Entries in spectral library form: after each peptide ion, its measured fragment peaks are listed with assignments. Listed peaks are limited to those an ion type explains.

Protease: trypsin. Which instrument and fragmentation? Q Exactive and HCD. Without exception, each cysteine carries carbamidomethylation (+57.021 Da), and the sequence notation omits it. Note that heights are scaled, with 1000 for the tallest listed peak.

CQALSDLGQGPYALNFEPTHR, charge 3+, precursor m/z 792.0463
(171.113 211) internal LG
(175.119 588) y1
(185.128 279) internal AL
(201.123 298) internal LS
(228.134 163) internal LN
(229.118 171) internal DL
(289.096 717) b2
(360.133 861) b3
(473.218 217) b4
(510.278 1000) y4
(639.323 362) y5
(672.838 188) y11^2
(701.349 319) y12^2
(786.386 611) y6
(850.438 204) y15^2
(900.430 783) y7
(951.462 696) y17^2
(973.438 181) b9
(1007.998 277) y18^2
(1013.516 642) y8
(1030.459 338) b10
(1043.521 357) y19^2
(1084.553 336) y9
(1344.662 282) y11
(1401.691 329) y12
Posterior probability: 0.99

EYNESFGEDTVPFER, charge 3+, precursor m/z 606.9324
(136.075 64) immonium Y
(175.119 144) y1
(265.118 62) a2
(274.645 171) y4^2
(275.102 37) b2-18
(286.149 30) y2-18
(389.145 79) b3-18
(449.166 32) internal FGED
(451.230 75) y3
(518.190 46) b4-18
(536.198 32) b4
(548.282 1000) y4
(647.352 67) y5
(748.392 59) y6
(752.283 34) b6-18
(863.428 44) y7
Posterior probability: 0.99

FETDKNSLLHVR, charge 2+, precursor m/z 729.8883
(120.081 625) immonium F
(175.119 564) y1
(249.123 338) a2
(274.187 298) y2
(277.118 495) b2
(411.246 396) y3
(483.794 285) y8^2
(524.327 250) y4
(591.832 1000) y10^2
(656.353 346) y11^2
(720.879 648) p-18^2
(721.380 922) p-17^2
(724.445 402) y6
(838.489 779) y7
(1182.658 269) y10
Posterior probability: 0.99

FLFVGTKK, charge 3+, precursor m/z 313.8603
(72.082 169) immonium V
(74.061 36) y1^2
(84.081 76) immonium K-17
(86.097 575) immonium L/I
(120.081 1000) immonium F
(129.102 183) y1-18
(130.086 49) y1-17
(131.081 19) internal GT-28
(147.113 68) y1
(159.076 27) internal GT
(219.149 150) internal FV-28
(230.150 20) internal TK
(233.165 241) a2
(247.142 24) internal FV
(261.160 94) b2
(275.207 21) y2
(340.210 38) y6^2
(396.752 27) y7^2
(415.266 42) y4-18
(433.276 165) y4
(514.335 19) y5-18
(532.345 147) y5
(679.413 50) y6
Posterior probability: 0.99